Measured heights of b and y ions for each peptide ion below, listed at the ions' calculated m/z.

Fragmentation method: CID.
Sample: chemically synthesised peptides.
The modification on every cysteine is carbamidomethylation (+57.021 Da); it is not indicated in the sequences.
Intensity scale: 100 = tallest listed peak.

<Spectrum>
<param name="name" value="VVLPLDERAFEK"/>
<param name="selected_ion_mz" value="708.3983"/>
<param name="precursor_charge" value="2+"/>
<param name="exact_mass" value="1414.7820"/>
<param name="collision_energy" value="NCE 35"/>
<mz_values>199.144 276.155 312.228 390.206 409.281 423.224 494.261 504.261 522.365 552.788 570.824 609.330 635.346 637.392 650.362 658.864 766.435 779.405 894.432 922.536 993.573 1007.516 1104.568 1140.641 1217.652 1269.684 1316.721</mz_values>
<intensity_values>1 2 3 1 1 2 2 6 1 100 1 71 2 3 5 5 2 15 5 1 1 2 39 3 5 4 1</intensity_values>
<assignment>"b2" "y2" "b3" "y6^2" "b4" "y3" "y4" "y8^2" "b5" "y9^2" "b10^2" "y10^2" "b11^2" "b6" "y5" "y11^2" "b7" "y6" "y7" "b8" "b9" "y8" "y9" "b10" "y10" "b11" "y11"</assignment>
</Spectrum>

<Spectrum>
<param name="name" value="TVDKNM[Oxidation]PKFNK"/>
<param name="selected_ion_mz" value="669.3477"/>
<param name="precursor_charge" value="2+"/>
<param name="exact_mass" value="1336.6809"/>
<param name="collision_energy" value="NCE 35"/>
<mz_values>201.123 261.156 316.150 408.224 444.245 447.729 511.776 536.319 539.273 558.288 569.290 596.295 618.824 633.372 705.324 780.407 894.450 930.471 1022.545 1077.540 1137.572 1191.583</mz_values>
<intensity_values>9 20 15 28 10 8 82 4 12 23 100 72 18 76 64 23 43 19 2 26 17 9</intensity_values>
<assignment>"b2" "y2" "b3" "y3" "b4" "y7^2" "y8^2" "y4" "b9^2" "b5" "y9^2" "b10^2" "y10^2" "y5" "b6" "y6" "y7" "b8" "y8" "b9" "y9" "b10"</assignment>
</Spectrum>

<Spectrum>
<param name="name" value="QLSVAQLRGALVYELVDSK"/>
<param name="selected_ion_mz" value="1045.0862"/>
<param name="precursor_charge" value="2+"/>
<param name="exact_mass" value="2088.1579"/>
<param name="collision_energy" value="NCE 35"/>
<mz_values>329.182 349.172 428.250 448.240 477.280 499.287 533.295 561.324 569.341 597.324 627.346 675.375 690.367 700.406 740.430 764.928 821.470 831.465 853.430 880.999 896.531 928.517 952.499 953.553 972.033 1024.590 1065.583 1136.620 1137.674 1193.641 1236.742 1349.742 1399.806 1462.826 1528.848 1590.885 1641.932 1661.922 1741.001 1856.028 1943.060 1961.107</mz_values>
<intensity_values>2 10 6 23 5 20 25 52 1 10 11 6 35 16 19 17 27 16 88 30 41 56 55 48 56 100 9 10 45 23 99 15 49 20 54 19 30 10 30 63 16 6</intensity_values>
<assignment>"b3" "y3" "b4" "y4" "b9^2" "b5" "y9^2" "y5" "b11^2" "y11^2" "b6" "y12^2" "y6" "b13^2" "b7" "b14^2" "b15^2" "y15^2" "y7" "y16^2" "b8" "b17^2" "y8" "b9" "b18^2" "b10" "y9" "y10" "b11" "y11" "b12" "y12" "b13" "y13" "b14" "y14" "b15" "y15" "b16" "b17" "b18" "y18"</assignment>
</Spectrum>

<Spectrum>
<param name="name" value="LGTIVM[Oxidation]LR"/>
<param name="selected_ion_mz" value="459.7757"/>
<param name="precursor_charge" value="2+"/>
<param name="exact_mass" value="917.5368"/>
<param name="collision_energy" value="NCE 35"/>
<mz_values>171.113 175.119 267.657 272.160 288.203 324.199 374.723 385.245 403.234 435.238 484.313 534.307 631.348 647.391 744.432 748.439 805.460</mz_values>
<intensity_values>7 4 1 17 12 1 37 22 1 27 9 100 6 30 4 19 10</intensity_values>
<assignment>"b2" "y1" "y4^2" "b3" "y2" "y5^2" "y6^2" "b4" "y7^2" "y3" "b5" "y4" "b6" "y5" "b7" "y6" "y7"</assignment>
</Spectrum>

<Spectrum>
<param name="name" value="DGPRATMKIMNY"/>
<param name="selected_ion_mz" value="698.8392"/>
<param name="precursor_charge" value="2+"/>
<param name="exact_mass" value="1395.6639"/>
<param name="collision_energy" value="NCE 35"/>
<mz_values>270.108 296.124 365.171 400.196 426.210 427.165 429.219 450.720 485.761 486.238 497.247 540.249 551.281 564.289 598.294 608.302 668.344 729.335 799.384 857.430 900.432 970.514 971.469 1101.554 1127.570 1215.597 1224.623 1281.644</mz_values>
<intensity_values>1 28 1 2 9 30 10 1 61 61 11 14 100 4 27 42 29 60 11 71 28 97 46 48 1 3 1 1</intensity_values>
<assignment>"b3" "y2" "b7^2" "y6^2" "b4" "y3" "b8^2" "y7^2" "b9^2" "y8^2" "b5" "y4" "b10^2" "y9^2" "b6" "b11^2" "y5" "b7" "y6" "b8" "y7" "b9" "y8" "b10" "y9" "b11" "y10" "y11"</assignment>
</Spectrum>

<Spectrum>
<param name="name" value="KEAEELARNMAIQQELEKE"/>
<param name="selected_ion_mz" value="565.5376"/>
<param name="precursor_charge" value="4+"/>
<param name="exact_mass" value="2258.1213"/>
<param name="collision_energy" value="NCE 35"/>
<mz_values>165.095 203.103 258.145 276.155 294.137 324.166 329.182 350.679 386.198 388.195 391.529 405.198 415.208 452.225 452.903 458.225 464.248 508.767 518.282 520.600 521.270 538.275 544.285 558.294 581.289 586.790 587.267 601.309 609.805 622.309 644.323 647.325 678.851 700.351 704.697 742.880 771.388 775.383 780.396 806.909 871.431 901.459 903.442 927.489 927.973 992.494 1001.499 1016.526 1041.532 1087.563 1172.573 1243.610 1356.694</mz_values>
<intensity_values>1 1 5 15 1 1 1 1 3 8 2 11 8 10 33 3 2 5 27 2 7 18 3 1 19 9 10 1 2 72 1 19 100 1 31 36 1 50 1 8 25 1 9 7 7 53 3 1 1 1 1 1 1</intensity_values>
<assignment>"b3^2" "y3^2" "b2" "y2" "b5^2" "y5^2" "b3" "b6^2" "b7^2" "y6^2" "b10^3" "y3" "b11^3" "y7^2" "b12^3" "b4" "b8^2" "y8^2" "y4" "y13^3" "b9^2" "b14^3" "y9^2" "y14^3" "b15^3" "b10^2" "b5" "y15^3" "y10^2" "b11^2" "y16^3" "y5" "b12^2" "b6" "b18^3" "b13^2" "b7" "y6" "y13^2" "b14^2" "b15^2" "y15^2" "y7" "b8" "b16^2" "b17^2" "y17^2" "y8" "b9" "y9" "b10" "b11" "b12"</assignment>
</Spectrum>

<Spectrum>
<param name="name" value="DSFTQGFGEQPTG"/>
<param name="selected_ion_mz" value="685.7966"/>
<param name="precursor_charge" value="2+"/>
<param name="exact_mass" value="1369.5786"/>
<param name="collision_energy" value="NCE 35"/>
<mz_values>203.066 274.140 350.135 402.198 451.182 531.241 579.241 588.262 636.262 735.331 783.331 792.352 840.352 920.411 969.395 1021.458 1097.453 1168.527 1194.506</mz_values>
<intensity_values>1 27 4 15 22 11 36 99 28 12 100 60 15 24 22 12 34 3 1</intensity_values>
<assignment>"b2" "y3" "b3" "y4" "b4" "y5" "b5" "y6" "b6" "y7" "b7" "y8" "b8" "y9" "b9" "y10" "b10" "y11" "b11"</assignment>
</Spectrum>

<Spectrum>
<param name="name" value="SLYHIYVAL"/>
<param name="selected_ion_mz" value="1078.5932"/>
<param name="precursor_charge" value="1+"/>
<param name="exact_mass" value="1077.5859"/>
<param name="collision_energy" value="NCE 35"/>
<mz_values>465.271 501.246 578.355 614.330 715.414 777.393 876.461 878.477 947.499</mz_values>
<intensity_values>1 13 1 37 5 46 100 4 94</intensity_values>
<assignment>"y4" "b4" "y5" "b5" "y6" "b6" "b7" "y7" "b8"</assignment>
</Spectrum>

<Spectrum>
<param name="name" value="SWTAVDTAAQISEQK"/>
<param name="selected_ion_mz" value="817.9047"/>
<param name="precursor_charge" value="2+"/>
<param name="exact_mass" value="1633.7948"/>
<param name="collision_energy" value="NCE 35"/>
<mz_values>274.119 275.171 375.166 402.217 404.214 446.203 488.259 491.246 545.272 595.307 604.330 660.299 681.349 732.389 761.346 774.389 803.426 832.384 874.463 903.421 975.511 1031.479 1090.537 1144.563 1189.606 1231.595 1260.643 1360.638 1361.691 1488.697</mz_values>
<intensity_values>12 7 9 5 30 19 6 90 23 19 56 29 24 63 80 40 92 30 29 20 39 36 100 99 31 63 18 18 29 18</intensity_values>
<assignment>"b2" "y2" "b3" "y7^2" "y3" "b4" "y9^2" "y4" "b5" "y11^2" "y5" "b6" "y13^2" "y6" "b7" "y14^2" "y7" "b8" "y8" "b9" "y9" "b10" "y10" "b11" "y11" "b12" "y12" "b13" "y13" "b14"</assignment>
</Spectrum>

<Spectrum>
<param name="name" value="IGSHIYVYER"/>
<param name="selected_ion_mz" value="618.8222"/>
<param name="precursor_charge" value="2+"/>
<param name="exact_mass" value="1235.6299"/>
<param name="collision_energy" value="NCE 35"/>
<mz_values>175.119 258.145 304.162 336.179 365.182 395.204 421.724 467.225 467.245 490.253 508.288 531.766 533.769 562.280 566.293 671.351 729.357 770.420 842.441 933.483 979.500 1062.526 1066.532 1123.553</mz_values>
<intensity_values>2 1 3 1 1 17 1 16 16 38 34 2 27 33 17 7 100 9 39 4 4 9 2 1</intensity_values>
<assignment>"y1" "b3" "y2" "b6^2" "y5^2" "b4" "y6^2" "y3" "b8^2" "y7^2" "b5" "b9^2" "y8^2" "y9^2" "y4" "b6" "y5" "b7" "y6" "b8" "y7" "b9" "y8" "y9"</assignment>
</Spectrum>

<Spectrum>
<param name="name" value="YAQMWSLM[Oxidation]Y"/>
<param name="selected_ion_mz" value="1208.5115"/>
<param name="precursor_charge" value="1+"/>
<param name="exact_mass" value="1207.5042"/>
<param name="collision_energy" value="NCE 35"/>
<mz_values>363.166 442.201 494.207 529.233 680.286 715.312 767.318 846.352 880.402 974.411 1027.438 1045.448</mz_values>
<intensity_values>4 5 2 1 45 34 15 22 53 12 100 27</intensity_values>
<assignment>"b3" "y3" "b4" "y4" "b5" "y5" "b6" "y6" "b7" "y7" "b8" "y8"</assignment>
</Spectrum>

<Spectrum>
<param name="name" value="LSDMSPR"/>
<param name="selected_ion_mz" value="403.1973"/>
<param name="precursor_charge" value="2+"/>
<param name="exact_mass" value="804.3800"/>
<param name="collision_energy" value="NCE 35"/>
<mz_values>175.119 201.123 272.172 303.139 316.150 346.655 359.204 447.191 490.244 534.223 605.271 631.276 692.303</mz_values>
<intensity_values>1 35 5 3 12 1 23 6 17 3 100 1 26</intensity_values>
<assignment>"y1" "b2" "y2" "y5^2" "b3" "y6^2" "y3" "b4" "y4" "b5" "y5" "b6" "y6"</assignment>
</Spectrum>

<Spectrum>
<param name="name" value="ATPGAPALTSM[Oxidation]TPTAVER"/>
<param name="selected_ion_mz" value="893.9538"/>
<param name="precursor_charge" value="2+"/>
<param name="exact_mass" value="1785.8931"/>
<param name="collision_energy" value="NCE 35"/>
<mz_values>270.145 304.162 327.166 398.203 403.230 474.267 495.256 504.245 554.769 566.293 575.315 611.311 672.367 679.377 695.356 730.874 759.385 773.415 780.425 807.911 858.435 867.457 920.451 1007.483 1014.492 1108.530 1115.540 1212.593 1221.614 1292.651 1313.641 1384.678 1389.704 1460.741 1483.746 1517.763 1612.789 1614.816</mz_values>
<intensity_values>1 1 1 2 1 1 1 1 1 1 1 1 4 1 16 2 1 3 1 100 1 1 2 4 1 6 2 1 2 1 1 1 14 1 1 1 1 1</intensity_values>
<assignment>"b3" "y2" "b4" "b5" "y3" "y4" "b6" "y9^2" "y10^2" "b7" "y5" "y11^2" "y6" "b8" "y13^2" "y14^2" "y15^2" "y7" "b9" "y16^2" "y17^2" "b10" "y8" "y9" "b11" "y10" "b12" "b13" "y11" "y12" "b14" "b15" "y13" "y14" "b16" "y15" "b17" "y16"</assignment>
</Spectrum>

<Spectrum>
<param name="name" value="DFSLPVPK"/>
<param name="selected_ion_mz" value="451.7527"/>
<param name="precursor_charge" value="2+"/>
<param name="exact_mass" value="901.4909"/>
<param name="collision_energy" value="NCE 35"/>
<mz_values>147.113 220.647 244.166 263.103 277.189 320.705 343.234 350.135 394.239 440.287 463.219 553.371 560.271 640.403 659.340 756.393 787.471</mz_values>
<intensity_values>1 1 13 36 1 1 1 7 2 18 3 11 1 100 10 1 1</intensity_values>
<assignment>"y1" "y4^2" "y2" "b2" "y5^2" "y6^2" "y3" "b3" "y7^2" "y4" "b4" "y5" "b5" "y6" "b6" "b7" "y7"</assignment>
</Spectrum>